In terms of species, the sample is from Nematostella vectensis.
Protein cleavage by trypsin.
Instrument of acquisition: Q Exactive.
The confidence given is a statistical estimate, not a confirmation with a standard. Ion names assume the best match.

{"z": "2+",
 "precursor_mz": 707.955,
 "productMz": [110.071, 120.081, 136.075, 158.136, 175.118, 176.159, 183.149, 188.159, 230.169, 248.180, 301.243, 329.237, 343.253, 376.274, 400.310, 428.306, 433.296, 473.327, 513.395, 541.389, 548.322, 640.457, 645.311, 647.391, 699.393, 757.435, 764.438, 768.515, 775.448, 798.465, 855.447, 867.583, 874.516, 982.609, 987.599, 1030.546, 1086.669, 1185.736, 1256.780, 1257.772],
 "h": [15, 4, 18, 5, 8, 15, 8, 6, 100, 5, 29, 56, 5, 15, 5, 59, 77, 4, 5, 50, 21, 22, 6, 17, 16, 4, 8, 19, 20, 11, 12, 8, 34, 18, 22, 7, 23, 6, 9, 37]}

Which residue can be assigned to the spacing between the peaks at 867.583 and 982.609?
With a residue mass of 115.027, aspartate (D) matches the gap of 115.026.

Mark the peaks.
230.169 -> whole tag, 301.243 -> a1+, 329.237 -> b1+, 376.274 -> y1+, 400.310 -> a2+, 428.306 -> b2+, 433.296 -> y2+, 513.395 -> a3+, 541.389 -> b3+, 548.322 -> y3+, 640.457 -> b4+, 647.391 -> y4+, 757.435 -> y5-H2O+, 768.515 -> b5+, 775.448 -> y5+, 867.583 -> b6+, 874.516 -> y6+, 982.609 -> b7+, 987.599 -> y7+, 1086.669 -> y8+

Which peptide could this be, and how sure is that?
* [TMT6plex]-VVIVQVDGK[TMT6plex] | very high, 99%

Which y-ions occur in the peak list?
y1, y2, y3, y4, y5, y6, y7 and y8.

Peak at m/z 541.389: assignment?
It is b3+ at m/z 541.389: the first 3 residues (VVI), charge 1+.

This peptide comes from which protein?
EGF-like domain-containing protein (NEMVEDRAFT_v1g117798, A7SGX9), residues 226 to 234.